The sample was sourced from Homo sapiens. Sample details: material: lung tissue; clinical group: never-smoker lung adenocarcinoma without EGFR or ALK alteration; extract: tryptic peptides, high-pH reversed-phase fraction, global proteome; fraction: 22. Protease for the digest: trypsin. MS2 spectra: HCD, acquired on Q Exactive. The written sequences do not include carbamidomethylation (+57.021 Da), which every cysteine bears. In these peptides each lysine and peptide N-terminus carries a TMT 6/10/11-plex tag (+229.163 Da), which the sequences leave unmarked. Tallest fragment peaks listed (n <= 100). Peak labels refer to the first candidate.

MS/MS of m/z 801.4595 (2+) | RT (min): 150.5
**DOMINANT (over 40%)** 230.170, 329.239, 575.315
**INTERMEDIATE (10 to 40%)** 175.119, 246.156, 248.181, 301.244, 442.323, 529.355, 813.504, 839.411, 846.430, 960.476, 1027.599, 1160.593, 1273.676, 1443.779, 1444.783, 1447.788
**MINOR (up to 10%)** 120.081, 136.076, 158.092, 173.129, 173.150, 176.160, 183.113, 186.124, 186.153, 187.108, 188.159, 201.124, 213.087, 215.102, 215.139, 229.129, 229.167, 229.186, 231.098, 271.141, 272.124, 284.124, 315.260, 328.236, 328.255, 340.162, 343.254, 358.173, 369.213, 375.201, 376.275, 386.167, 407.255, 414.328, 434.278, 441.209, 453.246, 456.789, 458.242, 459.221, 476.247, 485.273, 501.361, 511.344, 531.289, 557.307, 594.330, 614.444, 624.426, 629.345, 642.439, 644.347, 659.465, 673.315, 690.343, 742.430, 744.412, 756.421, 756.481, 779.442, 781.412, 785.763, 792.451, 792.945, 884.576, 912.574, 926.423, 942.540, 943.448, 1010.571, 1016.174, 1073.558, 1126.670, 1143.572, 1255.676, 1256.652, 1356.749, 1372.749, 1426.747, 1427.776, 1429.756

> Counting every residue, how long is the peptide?
Its length is 13 residues.

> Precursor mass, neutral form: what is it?
The neutral mass is 1600.904 Da, from (m/z − 1.00728) × 2.

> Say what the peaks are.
{"y1 +R": 175.119, "y2 +A": 246.156, "y3 +E": 375.201, "y4 +T": 476.247, "y5 +V": 575.315, "y6 +D": 690.343, "y8 +GV": 846.430, "y9 +N": 960.476, "y10 +I": 1073.558, "y11 +S": 1160.593, "y12 +L": 1273.676, "b1 +V": 329.239, "b2 +L": 442.323, "b3 +S": 529.355, "b4 +I": 642.439, "b5 +N": 756.481, "b6 +G": 813.504, "b7 +V": 912.574, "b8 +D": 1027.599, "b9 +V": 1126.670, "b11 +TE": 1356.749, "y1-NH3": 158.092, "y2-NH3": 229.129, "y3-NH3": 358.173, "y4-NH3": 459.221, "y5-H2O": 557.307, "y6-NH3": 673.315, "y9-NH3": 943.448, "y11-NH3": 1143.572, "y12-NH3": 1256.652, "b3-H2O": 511.344, "b4-H2O": 624.426, "b8-NH3": 1010.571, "a1": 301.244, "a2": 414.328, "a3": 501.361, "a4": 614.444, "a7": 884.576, "prec-H2O++": 792.451, "prec-NH3++": 792.945, "LS-CO internal": 173.129, "LS-H2O internal": 183.113, "VD-CO internal": 187.108, "LS internal": 201.124, "TE-H2O internal": 213.087, "VD internal": 215.102, "TE internal": 231.098, "NGV internal": 271.141, "GVD internal": 272.124, "NGVD internal": 386.167, "whole tag": 230.170}

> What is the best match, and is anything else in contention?
VLSINGVDVTEAR [near certain]

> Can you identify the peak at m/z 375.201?
The annotation at m/z 375.201 is y3, which stands for the last 3 residues (EAR), charge 1+.

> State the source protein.
Protein scribble homolog (SCRIB, Q14160), residues 915 to 927.

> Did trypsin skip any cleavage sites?
Count: 0.